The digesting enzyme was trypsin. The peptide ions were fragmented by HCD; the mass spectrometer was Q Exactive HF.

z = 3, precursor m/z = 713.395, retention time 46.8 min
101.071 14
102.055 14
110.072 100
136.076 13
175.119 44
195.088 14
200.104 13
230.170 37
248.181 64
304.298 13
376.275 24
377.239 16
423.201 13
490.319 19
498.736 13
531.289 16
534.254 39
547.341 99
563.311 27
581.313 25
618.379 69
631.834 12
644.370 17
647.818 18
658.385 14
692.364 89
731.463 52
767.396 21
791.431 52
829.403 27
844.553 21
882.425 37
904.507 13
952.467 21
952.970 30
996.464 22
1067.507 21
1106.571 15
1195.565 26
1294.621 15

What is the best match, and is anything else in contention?
(tmt)-TYSWDNAQVILAGNK(tmt) (confidence 99%)

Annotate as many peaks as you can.
101.07 immonium Q
136.08 immonium Y
200.10 internal AQ
230.17 cleaved tag
376.28 y1
490.32 y2
547.34 y3
563.31 b3-H2O
581.31 b3
618.38 y4
731.46 y5
767.40 b4
844.55 y6
882.43 b5
996.46 b6
1067.51 b7
1195.57 b8
1294.62 b9